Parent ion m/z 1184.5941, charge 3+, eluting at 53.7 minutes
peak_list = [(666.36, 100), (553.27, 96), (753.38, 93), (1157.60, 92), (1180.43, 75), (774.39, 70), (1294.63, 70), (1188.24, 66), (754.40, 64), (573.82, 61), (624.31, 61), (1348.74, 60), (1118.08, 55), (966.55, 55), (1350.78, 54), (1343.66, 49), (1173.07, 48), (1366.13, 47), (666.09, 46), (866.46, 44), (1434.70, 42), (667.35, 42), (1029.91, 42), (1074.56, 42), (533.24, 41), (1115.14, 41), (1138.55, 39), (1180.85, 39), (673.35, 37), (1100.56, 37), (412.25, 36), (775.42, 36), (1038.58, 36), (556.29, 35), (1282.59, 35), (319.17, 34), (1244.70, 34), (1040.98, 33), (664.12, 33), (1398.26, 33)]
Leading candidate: [Carbamyl]-EKMTQIMFETFNVPAMYVAIQAVLSLYASGR 0.35
Observed mass: 3550.760 Da
Ions assigned: 319.17: y_3 | 553.27: y_5 | 666.36: y_6 | 753.38: y_7 | 866.46: y_8 | 1348.74: y_13 | 533.24: b_4 | 774.39: b_6 | 1282.59: b_10 | 1343.66: b_23++ | 573.82: y_11-H2O++ | 1434.70: b_25-H2O++ | 412.25: VAIQ internal

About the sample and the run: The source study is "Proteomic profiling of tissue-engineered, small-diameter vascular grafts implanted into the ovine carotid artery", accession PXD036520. Sample species: Ovis aries. enzyme=trypsin. Measurements were performed with timsTOF Pro as the instrument.